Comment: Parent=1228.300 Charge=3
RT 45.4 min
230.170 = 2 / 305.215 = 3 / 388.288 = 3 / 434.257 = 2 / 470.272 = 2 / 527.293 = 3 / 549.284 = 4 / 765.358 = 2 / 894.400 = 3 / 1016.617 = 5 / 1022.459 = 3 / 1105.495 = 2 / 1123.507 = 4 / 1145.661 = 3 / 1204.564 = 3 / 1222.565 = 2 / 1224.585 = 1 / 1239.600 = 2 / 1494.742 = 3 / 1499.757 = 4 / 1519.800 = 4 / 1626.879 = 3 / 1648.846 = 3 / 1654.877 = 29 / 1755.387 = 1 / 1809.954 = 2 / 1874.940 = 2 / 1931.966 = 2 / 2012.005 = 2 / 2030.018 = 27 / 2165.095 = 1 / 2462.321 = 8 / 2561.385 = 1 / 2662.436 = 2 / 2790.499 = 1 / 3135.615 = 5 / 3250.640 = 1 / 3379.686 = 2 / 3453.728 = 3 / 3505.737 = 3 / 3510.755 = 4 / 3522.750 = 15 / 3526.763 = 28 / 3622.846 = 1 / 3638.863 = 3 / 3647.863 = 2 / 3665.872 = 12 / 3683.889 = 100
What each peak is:
470.272 y4
527.293 y5
1016.617 y7
1145.661 y8
1519.800 y12
1648.846 y13
1874.940 y15
1931.966 y16
434.257 b1
549.284 b2
765.358 b4
894.400 b5
1022.459 b6
1123.507 b7
1222.565 b8
1654.877 b9
2012.005 y17-17
1105.495 b7-18
1204.564 b8-18
1626.879 a9
305.215 cleaved tag
Top hit: (+304.21)-EDSEEQTVK(+304.21)PGPEEGTSEEGK(+304.21)GPPTR (confident, 99%)
Modified residues: a TMTpro tag on the N-terminus, a TMTpro tag on K9 and a TMTpro tag on K21
Formula: C137[13C]21H255N35[15N]6O58
Share of listed intensity explained: 26%
Cleavages seen: 16 of 25
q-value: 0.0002
Measured neutral mass: 3681.878 Da
Order not fixed by the main ion series: S3-E4, P12-E13, G15-E18, G20-K21, P23-R26

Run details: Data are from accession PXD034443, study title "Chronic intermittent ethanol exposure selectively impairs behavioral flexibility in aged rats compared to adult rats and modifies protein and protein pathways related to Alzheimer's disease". Sample organism: Rattus norvegicus. Recorded for this sample: material: hippocampus; time: young adult (8 weeks old at start); tmt mix: ethanol gavage and water gavage rats; fraction: 8. Digest: trypsin. The measurements were made on Q Exactive HF.